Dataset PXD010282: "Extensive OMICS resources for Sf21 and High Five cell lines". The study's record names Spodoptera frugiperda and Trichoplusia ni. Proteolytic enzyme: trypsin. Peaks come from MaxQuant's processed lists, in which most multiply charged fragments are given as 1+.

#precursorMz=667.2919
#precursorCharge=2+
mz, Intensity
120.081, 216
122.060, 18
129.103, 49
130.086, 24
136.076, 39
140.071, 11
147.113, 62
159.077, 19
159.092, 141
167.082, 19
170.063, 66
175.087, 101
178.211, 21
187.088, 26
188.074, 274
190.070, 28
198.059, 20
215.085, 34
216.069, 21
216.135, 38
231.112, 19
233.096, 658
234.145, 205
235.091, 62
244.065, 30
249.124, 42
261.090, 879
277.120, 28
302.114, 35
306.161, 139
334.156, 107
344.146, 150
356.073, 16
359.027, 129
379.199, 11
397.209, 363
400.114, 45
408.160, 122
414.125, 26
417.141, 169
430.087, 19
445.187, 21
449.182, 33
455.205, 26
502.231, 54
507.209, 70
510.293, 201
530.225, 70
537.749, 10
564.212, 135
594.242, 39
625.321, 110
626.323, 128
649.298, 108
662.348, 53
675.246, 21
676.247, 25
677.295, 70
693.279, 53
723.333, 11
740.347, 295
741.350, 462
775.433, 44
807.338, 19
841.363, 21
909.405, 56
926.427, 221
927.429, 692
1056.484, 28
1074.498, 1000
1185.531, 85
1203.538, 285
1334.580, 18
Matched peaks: F immonium 120.081, y1-H2O+ 129.103, y1-NH3+ 130.086, Y immonium 136.076, y1+ 147.113, W immonium 159.092, y2-H2O+ 216.135, a2+ 233.096, y2+ 234.145, internal EF-CO 249.124, b2+ 261.090, internal EF 277.120, internal WD 302.114, internal FW-CO 306.161, internal FW 334.156, internal DDL 344.146, y3-H2O+ 379.199, y3+ 397.209, b3+ 408.160, internal WDD 417.141, internal FWD 449.182, y7-NH3++ 455.205, internal DDLY 507.209, y4+ 510.293, internal WDDL 530.225, internal FWDD 564.212, b4+ 594.242, y5+ 625.321, y6+ 740.347, y7-NH3+ 909.405, y7+ 926.427
Best match: MEFWDDLYSK (confidence 0.99)
Molecular formula: C62H84N12O19S
Calculated mass: 1332.5696 Da
Mass error: -0.3 ppm
Cleavages seen: 8 of 9
Species: Trichoplusia ni
Precursor neutral mass: 1332.569 Da
Order not shown by the fragments: M1-E2